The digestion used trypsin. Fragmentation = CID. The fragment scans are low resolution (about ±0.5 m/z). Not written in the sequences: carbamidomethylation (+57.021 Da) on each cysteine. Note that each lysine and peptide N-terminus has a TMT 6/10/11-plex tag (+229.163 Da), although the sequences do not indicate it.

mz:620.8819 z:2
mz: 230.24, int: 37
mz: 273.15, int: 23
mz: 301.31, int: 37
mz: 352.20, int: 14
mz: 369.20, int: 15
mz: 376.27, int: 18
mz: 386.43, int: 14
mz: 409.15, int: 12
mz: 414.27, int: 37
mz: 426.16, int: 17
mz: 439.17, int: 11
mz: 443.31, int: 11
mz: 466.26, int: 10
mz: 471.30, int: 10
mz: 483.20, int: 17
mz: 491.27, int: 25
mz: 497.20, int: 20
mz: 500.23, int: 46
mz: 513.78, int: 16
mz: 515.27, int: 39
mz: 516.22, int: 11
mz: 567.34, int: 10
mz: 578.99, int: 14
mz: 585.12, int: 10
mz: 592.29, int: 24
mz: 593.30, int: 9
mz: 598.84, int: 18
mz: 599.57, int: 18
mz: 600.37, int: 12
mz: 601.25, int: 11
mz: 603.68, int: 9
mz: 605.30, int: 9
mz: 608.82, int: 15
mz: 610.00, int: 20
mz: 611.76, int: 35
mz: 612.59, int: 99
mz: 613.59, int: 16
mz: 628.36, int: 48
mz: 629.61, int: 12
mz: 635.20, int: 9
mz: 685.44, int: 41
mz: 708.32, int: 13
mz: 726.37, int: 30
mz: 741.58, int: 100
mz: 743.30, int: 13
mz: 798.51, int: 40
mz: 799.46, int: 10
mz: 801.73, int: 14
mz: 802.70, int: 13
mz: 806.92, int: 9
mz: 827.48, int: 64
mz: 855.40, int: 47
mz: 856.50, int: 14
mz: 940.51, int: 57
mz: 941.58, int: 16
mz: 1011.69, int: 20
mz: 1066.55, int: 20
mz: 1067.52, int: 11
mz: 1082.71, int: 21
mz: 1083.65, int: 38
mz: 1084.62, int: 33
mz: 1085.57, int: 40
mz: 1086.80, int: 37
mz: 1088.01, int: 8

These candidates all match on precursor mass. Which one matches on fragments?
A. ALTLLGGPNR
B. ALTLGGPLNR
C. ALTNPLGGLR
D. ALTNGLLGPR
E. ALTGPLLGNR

Candidate A, ALTLLGGPNR.

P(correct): 0.99
Peak assignments: a1 273.15; b1 301.31; y3-NH3 369.20; b2 414.27; y4-NH3 426.16; y4 443.31; y5-NH3 483.20; y5 500.23; b3 515.27; b3 isotope 516.22; precursor-H2O 2+ 611.76; b4 628.36; y7 726.37; b5 741.58; b6 798.51; b6 isotope 799.46; y8 827.48; b7 855.40; b7 isotope 856.50; y9 940.51; y9 isotope 941.58; b9 1066.55; b9 isotope 1067.52